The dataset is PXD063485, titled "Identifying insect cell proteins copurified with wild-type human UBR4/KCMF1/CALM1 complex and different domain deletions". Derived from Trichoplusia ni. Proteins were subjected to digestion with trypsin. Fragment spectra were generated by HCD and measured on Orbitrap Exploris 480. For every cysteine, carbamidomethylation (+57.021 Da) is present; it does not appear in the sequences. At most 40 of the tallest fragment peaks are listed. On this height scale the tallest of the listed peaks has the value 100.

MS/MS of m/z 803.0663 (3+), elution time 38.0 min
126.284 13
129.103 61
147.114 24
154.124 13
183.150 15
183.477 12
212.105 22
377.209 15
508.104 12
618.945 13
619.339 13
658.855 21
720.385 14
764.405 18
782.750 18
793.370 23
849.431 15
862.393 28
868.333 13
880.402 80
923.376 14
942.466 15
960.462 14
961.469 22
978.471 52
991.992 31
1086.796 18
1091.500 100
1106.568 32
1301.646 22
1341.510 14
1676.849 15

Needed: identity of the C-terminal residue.
K = lysine.

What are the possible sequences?
ERACYLSPNPLKEETLETEK, high, 99%

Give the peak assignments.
{"y1": 147.114, "y3": 377.209, "y5": 619.339, "y6": 720.385, "y7": 849.431, "y8": 978.471, "y9": 1106.568, "y11(2+)": 658.855, "y13(2+)": 764.405, "b6": 793.370, "b7": 880.402, "b9": 1091.500, "b11": 1301.646, "y1-18": 129.103, "y8-18": 960.462, "b7-18": 862.393, "b16-18(2+)": 942.466, "PN internal": 212.105}

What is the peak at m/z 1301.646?
For m/z 1301.646, the assignment is b11: the first 11 residues (ERACYLSPNPL), charge 1+.

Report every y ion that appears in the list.
y1, y3, y5, y6, y7, y8, y9, y11 and y13.

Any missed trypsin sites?
Missed cleavages: 2; C-terminal to R2 and K12.

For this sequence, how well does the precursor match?
From the calculated m/z, 803.0652, an error of +1.4 ppm follows.